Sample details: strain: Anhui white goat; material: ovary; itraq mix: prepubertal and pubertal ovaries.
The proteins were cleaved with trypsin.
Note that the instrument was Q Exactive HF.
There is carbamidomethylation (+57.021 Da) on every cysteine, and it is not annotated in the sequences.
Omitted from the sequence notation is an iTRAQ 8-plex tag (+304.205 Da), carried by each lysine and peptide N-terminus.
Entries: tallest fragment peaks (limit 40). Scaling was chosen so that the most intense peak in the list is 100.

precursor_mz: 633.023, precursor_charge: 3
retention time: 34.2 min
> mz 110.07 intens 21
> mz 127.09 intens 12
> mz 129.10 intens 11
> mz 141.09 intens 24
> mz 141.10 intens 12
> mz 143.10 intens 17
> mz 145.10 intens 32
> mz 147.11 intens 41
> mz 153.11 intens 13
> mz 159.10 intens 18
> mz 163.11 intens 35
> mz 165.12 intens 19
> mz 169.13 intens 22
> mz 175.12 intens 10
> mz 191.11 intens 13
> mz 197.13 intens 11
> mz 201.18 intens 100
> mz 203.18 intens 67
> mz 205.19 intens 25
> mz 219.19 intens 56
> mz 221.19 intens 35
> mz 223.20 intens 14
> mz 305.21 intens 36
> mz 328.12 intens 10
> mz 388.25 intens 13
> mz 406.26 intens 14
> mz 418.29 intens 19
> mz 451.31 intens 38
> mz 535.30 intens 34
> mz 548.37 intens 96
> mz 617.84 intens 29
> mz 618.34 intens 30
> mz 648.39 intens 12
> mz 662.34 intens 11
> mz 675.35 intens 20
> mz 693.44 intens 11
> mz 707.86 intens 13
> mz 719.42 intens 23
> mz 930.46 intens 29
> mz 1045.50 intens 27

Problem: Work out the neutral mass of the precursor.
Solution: Neutral mass: 1896.047 Da; formula: (m/z − 1.00728) × 3.

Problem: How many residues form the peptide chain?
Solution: The peptide has 11 residues.

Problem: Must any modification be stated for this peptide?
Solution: Yes. On the peptide: deamidation on N8.

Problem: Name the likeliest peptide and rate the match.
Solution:
1. TEIAFRPN[+0.9840]DPK - high, 90%

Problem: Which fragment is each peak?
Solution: {"whole tag": 305.21, "b1+": 406.26, "y1+": 451.31, "b2+": 535.30, "y2+": 548.37, "b8++": 617.84, "b8++ M+1": 618.34, "b3+": 648.39, "b9++": 675.35, "b4+": 719.42}

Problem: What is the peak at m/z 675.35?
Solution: The peak at m/z 675.35 is b9++: the first 9 residues (TEIAFRPND), charge 2+.

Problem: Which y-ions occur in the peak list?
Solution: y1 and y2.

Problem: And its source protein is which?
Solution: Sodium/potassium-transporting ATPase subunit beta (A0A8C2RWD6), residues 86 to 96 (shared; other genes: 3).